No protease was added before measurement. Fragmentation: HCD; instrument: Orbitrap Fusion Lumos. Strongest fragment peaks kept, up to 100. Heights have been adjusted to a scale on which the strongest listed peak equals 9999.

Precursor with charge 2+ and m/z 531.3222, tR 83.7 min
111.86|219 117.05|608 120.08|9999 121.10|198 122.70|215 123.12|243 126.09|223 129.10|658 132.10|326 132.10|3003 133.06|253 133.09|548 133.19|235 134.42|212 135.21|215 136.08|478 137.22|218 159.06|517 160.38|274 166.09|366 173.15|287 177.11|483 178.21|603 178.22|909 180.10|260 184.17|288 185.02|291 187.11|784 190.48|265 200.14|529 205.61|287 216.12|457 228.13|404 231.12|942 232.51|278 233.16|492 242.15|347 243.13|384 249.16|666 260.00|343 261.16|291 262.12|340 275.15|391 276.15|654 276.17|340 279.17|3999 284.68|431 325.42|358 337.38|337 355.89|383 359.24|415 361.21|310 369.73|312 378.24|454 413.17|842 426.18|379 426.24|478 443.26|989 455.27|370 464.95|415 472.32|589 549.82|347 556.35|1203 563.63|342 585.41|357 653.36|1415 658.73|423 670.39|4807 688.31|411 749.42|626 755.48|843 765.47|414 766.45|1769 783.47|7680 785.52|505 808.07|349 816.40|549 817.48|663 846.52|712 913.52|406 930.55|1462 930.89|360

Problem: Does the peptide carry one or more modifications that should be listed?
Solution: None to report.

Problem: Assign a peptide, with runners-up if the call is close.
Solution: KSLNLNIFL
Reliability: 0.99
Runners-up: none

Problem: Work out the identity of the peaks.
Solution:
120.08,imm(F)
132.10,y1
200.14,int(LN-CO)
228.13,int(LN)
261.16,y2-H2O
279.17,y2
426.24,b4-NH3
443.26,b4
455.27,int(LNLN)
556.35,b5
653.36,b6-NH3
670.39,b6
755.48,a7
765.47,b7-H2O
766.45,b7-NH3
783.47,b7
913.52,b8-NH3
930.55,b8

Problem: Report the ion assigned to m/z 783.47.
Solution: m/z 783.47 is labelled b7, which refers to the first 7 residues (KSLNLNI), charge 1+.

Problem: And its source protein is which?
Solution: Inverted formin-2 (INF2, Q27J81), residues 637 to 645.